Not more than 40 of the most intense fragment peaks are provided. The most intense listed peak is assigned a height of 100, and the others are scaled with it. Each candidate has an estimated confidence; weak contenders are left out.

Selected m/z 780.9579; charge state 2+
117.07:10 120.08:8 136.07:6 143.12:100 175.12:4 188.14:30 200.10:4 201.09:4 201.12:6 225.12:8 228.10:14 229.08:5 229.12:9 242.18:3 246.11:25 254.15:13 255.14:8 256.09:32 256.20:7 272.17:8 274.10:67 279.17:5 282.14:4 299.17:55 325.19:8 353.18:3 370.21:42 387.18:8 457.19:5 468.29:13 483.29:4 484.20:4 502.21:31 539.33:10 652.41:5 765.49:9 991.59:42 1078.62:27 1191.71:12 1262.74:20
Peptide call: [+57.0215]-LQALSPELLAPVPR
Assignment confidence: 65%
Not ruled out: something else 35%
Precursor neutral mass: 1559.901 Da
Fragment ions: y1 +R = 175.12 | y2 +P = 272.17 | y4 +PV = 468.29 | y5 +A = 539.33 | y6 +L = 652.41 | y7 +L = 765.49 | y9 +PE = 991.59 | y10 +S = 1078.62 | y11 +L = 1191.71 | y12 +A = 1262.74 | b2 +[+57.0215]-LQ = 299.17 | b3 +A = 370.21 | b4 +L = 483.29 | y2-NH3 = 255.14 | b2-NH3 = 282.14 | b3-NH3 = 353.18 | a1 = 143.12 | internal QA = 200.10 | internal LS = 201.12

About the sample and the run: Enzymatic digestion was performed using trypsin. Fragmentation: HCD.